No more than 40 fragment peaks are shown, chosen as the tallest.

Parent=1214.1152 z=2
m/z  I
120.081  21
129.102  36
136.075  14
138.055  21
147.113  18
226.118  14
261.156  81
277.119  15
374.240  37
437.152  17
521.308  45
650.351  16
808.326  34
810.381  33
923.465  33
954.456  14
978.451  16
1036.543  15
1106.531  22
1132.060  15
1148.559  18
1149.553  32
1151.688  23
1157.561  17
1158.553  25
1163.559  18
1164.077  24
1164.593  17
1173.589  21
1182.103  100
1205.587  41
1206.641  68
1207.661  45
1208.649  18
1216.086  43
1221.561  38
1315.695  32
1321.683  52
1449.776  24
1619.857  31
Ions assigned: 147.11: y1; 261.16: y2; 374.24: y3; 521.31: y4; 650.35: y5; 810.38: y6; 923.47: y7; 1036.54: y8; 1321.68: y11; 1449.78: y12; 1157.56: y20++; 808.33: b7; 1106.53: b10; 1221.56: b11; 129.10: y1-H2O; 1148.56: y20-H2O++; 1182.10: prec-CH4SO++; 1205.59: prec-NH3++; 277.12: int(EF); 437.15: int(C[Carbamidomethyl]EF); 120.08: immonium F
Rank 1: IGNNFM[Oxidation]DGLKDGIILC[Carbamidomethyl]EFINK
Probability: 0.99
PTMs: oxidation on M6 and carbamidomethylation on C16
Molecular formula: C107H171N27O33S2
Calculated monoisotopic mass: 2426.1974 Da
Error: +7.6 ppm
Share of listed intensity explained: 59%
Cleavages seen: 13 of 20
Taxon: Homo sapiens

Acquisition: The analysed material came from Homo sapiens. The sample: material: prostate tissue (FFPE radical prostatectomy); extract: whole cell protein extract, SAX fractionated; method: Super-SILAC spike-in reference, Q Exactive. The proteins underwent trypsin digestion. Fragmentation was carried out by HCD.